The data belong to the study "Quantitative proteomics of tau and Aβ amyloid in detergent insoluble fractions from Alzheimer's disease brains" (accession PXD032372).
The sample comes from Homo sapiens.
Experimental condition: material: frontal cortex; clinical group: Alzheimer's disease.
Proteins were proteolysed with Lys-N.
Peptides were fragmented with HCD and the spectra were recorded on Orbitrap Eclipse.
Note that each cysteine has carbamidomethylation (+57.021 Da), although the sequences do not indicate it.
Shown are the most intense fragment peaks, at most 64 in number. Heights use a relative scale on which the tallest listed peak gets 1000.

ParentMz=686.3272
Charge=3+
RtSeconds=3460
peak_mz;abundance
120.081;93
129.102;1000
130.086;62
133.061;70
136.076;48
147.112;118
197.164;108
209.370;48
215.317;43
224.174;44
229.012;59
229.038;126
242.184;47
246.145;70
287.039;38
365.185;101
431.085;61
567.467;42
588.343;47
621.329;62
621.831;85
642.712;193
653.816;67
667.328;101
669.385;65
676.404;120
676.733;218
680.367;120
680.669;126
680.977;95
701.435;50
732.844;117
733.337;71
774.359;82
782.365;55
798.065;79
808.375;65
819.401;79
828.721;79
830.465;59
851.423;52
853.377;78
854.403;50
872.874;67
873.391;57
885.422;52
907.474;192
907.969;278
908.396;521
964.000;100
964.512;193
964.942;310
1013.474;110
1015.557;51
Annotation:
129.102  y1-H2O
908.396  y15++
964.942  y16++
147.112  y1
732.844  b12++
667.328  b11++
365.185  y3
853.377  y7
872.874  y14++
130.086  y1-NH3
782.365  b13++
136.076  imm Y
242.184  b2
224.174  b2-H2O
Top candidate: KLAEQAERYDEMVESMK (confidence 99%)
Modifications: none; Error: -0.4 ppm; Matched intensity: 42%; Backbone bonds with an ion: 9 of 16; Protein match: 14-3-3 protein epsilon (YWHAE, P62258); Residues: 12-28; Species: Homo sapiens; Precursor neutral mass: 2055.960 Da; Residues whose order the peaks leave open: E4-D10, S15-M16